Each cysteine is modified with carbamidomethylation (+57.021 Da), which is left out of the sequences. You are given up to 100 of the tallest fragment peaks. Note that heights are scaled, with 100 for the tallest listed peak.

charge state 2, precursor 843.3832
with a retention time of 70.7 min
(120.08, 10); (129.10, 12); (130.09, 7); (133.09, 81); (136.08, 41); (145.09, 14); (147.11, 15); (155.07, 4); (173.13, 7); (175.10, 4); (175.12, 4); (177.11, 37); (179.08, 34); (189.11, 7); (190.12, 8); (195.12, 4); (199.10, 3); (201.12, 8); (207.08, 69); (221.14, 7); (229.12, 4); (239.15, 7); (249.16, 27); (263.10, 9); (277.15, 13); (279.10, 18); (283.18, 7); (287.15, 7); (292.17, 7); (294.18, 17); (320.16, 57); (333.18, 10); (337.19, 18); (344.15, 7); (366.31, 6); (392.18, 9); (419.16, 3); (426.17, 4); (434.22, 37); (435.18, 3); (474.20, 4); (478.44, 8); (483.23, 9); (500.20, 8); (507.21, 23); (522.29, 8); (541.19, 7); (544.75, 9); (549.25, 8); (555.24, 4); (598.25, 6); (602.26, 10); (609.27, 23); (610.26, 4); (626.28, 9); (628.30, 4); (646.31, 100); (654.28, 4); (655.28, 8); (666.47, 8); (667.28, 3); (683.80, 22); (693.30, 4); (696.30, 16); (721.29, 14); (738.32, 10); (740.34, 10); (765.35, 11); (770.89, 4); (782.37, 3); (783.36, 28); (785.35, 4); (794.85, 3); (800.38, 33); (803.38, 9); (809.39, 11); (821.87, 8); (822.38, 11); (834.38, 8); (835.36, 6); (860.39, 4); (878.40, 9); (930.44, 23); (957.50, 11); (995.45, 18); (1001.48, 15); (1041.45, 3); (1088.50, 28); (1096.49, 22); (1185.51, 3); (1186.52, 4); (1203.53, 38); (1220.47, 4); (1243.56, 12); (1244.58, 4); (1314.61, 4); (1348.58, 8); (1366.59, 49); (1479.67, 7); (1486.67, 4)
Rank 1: [Carbamyl]-YIYDSAFHPDTGEK (secure)
Modifications: carbamylation on the N-terminus | Formula: C76H104N18O26 | Intensity explained: 56% | Backbone bonds with an ion: 12 of 13 | Residues whose order the peaks leave open: G12-E13
Annotation: 147.11: y1+, 333.18: y3+, 434.22: y4+, 549.25: y5+, 646.31: y6+, 783.36: y7+, 392.18: y7++, 930.44: y8+, 1001.48: y9+, 1088.50: y10+, 544.75: y10++, 1203.53: y11+, 602.26: y11++, 1366.59: y12+, 683.80: y12++, 1479.67: y13+, 740.34: y13++, 207.08: b1+, 320.16: b2+, 483.23: b3+, 598.25: b4+, 129.10: y1-H2O+, 130.09: y1-NH3+, 628.30: y6-H2O+, 765.35: y7-H2O+, 1185.51: y11-H2O+, 1186.52: y11-NH3+, 1348.58: y12-H2O+, 667.28: b5-H2O+, 738.32: b6-H2O+, 179.08: a1+, 292.17: a2+, 834.38: precursor-H2O++, 249.16: int IY-CO, 277.15: int IY, 279.10: int YD, 500.20: int PDTGE, 120.08: immonium F, 136.08: immonium Y

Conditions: The specimen is from Homo sapiens. The sample: run type: fraction series; strain: HEK293; material: cells; dose: 25 µg peptide; fraction: 01. The peptides result from digestion with trypsin. Fragmentation type: HCD.